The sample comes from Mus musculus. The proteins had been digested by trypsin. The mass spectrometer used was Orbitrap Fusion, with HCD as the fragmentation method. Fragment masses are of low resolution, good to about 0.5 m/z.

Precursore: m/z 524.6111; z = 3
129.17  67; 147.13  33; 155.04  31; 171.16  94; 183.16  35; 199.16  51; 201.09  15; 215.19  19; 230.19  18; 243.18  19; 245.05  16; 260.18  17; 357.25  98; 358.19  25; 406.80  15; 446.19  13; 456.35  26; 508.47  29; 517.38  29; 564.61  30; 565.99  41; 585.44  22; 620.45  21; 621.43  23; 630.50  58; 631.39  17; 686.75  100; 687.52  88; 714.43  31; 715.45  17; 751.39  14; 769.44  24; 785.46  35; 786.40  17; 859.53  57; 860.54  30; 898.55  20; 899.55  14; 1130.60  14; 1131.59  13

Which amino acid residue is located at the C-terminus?
Lysine (K)

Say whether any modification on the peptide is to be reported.
No, none.

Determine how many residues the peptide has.
14 residues long.

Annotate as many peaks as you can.
147.13	y(1) +K
260.18	y(2) +L
357.25	y(3) +P
456.35	y(4) +V
585.44	y(5) +E
714.43	y(6) +E
785.46	y(7) +A
898.55	y(8) +L
564.61	y(10)++ +TK
686.75	y(12)++ +DE
201.09	b(2) +EA
129.17	y(1)-H2O
243.18	y(2)-NH3
769.44	b(7)-H2O
358.19	y(3) isotope
715.45	y(6) isotope
786.40	y(7) isotope
899.55	y(8) isotope

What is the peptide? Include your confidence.
EADETKLAEEVPLK (prob. 99%)

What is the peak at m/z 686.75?
The signal at m/z 686.75 corresponds to y(12)++, namely the last 12 residues (DETKLAEEVPLK), charge 2+.

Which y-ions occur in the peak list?
y1, y2, y3, y4, y5, y6, y7, y8, y10 and y12.